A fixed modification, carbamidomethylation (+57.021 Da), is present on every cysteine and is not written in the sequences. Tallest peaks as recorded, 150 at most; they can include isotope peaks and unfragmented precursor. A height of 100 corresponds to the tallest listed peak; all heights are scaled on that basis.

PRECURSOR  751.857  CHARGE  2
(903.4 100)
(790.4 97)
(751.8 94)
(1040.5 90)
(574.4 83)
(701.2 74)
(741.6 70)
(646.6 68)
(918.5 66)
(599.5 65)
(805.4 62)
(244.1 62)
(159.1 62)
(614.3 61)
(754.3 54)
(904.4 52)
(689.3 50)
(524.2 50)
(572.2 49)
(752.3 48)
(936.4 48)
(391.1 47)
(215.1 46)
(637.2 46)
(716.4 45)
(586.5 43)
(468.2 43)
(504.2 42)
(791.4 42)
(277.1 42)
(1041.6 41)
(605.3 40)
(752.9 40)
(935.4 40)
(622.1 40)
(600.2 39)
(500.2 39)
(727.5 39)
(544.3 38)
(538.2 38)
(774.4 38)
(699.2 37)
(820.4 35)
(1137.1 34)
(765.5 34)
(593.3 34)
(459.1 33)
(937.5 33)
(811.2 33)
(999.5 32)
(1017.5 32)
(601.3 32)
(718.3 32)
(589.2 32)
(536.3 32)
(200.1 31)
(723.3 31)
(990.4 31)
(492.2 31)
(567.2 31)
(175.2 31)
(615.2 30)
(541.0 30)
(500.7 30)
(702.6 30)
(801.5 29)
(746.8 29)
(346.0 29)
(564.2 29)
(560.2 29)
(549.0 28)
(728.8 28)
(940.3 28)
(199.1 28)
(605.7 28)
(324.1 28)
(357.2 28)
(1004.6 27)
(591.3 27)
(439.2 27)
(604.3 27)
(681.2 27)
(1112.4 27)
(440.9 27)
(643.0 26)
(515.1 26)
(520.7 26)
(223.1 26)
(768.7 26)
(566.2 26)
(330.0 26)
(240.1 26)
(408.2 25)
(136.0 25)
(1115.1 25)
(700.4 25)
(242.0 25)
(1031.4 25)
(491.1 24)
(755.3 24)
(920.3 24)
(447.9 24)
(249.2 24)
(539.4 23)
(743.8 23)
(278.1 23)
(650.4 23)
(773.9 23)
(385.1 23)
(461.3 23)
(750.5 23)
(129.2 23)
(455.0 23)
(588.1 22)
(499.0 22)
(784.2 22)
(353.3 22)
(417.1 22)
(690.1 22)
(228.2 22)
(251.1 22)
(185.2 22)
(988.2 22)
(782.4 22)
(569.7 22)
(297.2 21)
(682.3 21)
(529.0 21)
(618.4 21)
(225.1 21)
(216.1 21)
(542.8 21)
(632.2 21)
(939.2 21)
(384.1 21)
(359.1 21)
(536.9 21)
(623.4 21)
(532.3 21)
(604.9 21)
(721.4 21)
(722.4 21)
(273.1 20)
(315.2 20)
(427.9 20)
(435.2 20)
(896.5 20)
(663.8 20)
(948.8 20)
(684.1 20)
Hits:
1. M[Oxidation]EWHITDAQSLR - near certain
Mods: oxidation on M1 | Formula: C64H99N19O21S | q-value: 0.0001 | Protein: Precorrin-8X methylmutase (Tery_3745, Q10Y76) | Protein's organism: Trichodesmium erythraeum | Order not fixed by the main ion series: M1-E2, A8-L11
Assigned peaks: immonium W at 159.1; y1 at 175.2; b2 at 277.1; y3-H2O at 357.2; a3 at 435.2; y9++ at 520.7; y5 at 574.4; b4 at 600.2; y6 at 689.3; y7 at 790.4; y7 isotope at 791.4; y8 at 903.4; y8 isotope at 904.4; y9 at 1040.5; y9 isotope at 1041.6

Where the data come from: Biological source: Trichodesmium erythraeum IMS101. Conditions of this sample: strain: IMS101. Cleavage enzyme: trypsin. Measured on Orbitrap Fusion. Fragment tolerance: 0.5 m/z.